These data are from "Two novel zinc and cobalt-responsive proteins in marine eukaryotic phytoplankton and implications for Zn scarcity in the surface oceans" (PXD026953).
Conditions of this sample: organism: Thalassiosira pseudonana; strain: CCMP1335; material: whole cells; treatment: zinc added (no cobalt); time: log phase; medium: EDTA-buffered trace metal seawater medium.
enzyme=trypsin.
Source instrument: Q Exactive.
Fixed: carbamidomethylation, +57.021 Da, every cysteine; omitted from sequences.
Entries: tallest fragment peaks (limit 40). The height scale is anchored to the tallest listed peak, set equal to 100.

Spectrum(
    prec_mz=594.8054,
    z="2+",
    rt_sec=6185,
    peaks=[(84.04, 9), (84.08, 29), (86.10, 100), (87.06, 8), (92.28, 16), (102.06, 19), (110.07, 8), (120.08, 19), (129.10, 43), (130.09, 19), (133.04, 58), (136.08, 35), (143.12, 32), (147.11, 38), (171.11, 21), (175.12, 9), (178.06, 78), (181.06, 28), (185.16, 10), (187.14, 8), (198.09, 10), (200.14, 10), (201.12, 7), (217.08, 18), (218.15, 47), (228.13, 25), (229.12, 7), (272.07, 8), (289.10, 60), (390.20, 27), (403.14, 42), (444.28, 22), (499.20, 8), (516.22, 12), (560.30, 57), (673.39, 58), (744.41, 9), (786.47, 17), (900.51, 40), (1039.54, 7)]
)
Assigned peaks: 147.11 (y1 +K), 218.15 (y2 +A), 390.20 (y4 +GD), 560.30 (y6 +GL), 673.39 (y7 +L), 786.47 (y8 +I), 900.51 (y9 +N), 289.10 (b2 +CQ), 403.14 (b3 +N), 516.22 (b4 +I), 129.10 (y1-H2O), 130.09 (y1-NH3), 200.14 (y2-H2O), 201.12 (y2-NH3), 272.07 (b2-NH3), 499.20 (b4-NH3), 133.04 (a1), 143.12 (internal-LG-CO), 171.11 (internal-LG), 228.13 (internal-NI), 84.04 (Q-NH3 immonium), 84.08 (K-NH3 immonium), 86.10 (L/I immonium), 87.06 (N immonium)
Peptide candidates: {"CQNILGLGDAK": "99%"}
Molecular formula: C49H85N15O17S; Theoretical neutral mass: 1187.5969 Da; Error: -0.5 ppm; Explained intensity: 72%; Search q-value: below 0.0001; Source protein: fructose-bisphosphate aldolase (ALDO2, B8BXS1); Location: 410-420; Residues the ladder does not order: C1-Q2, G6-L7, G8-D9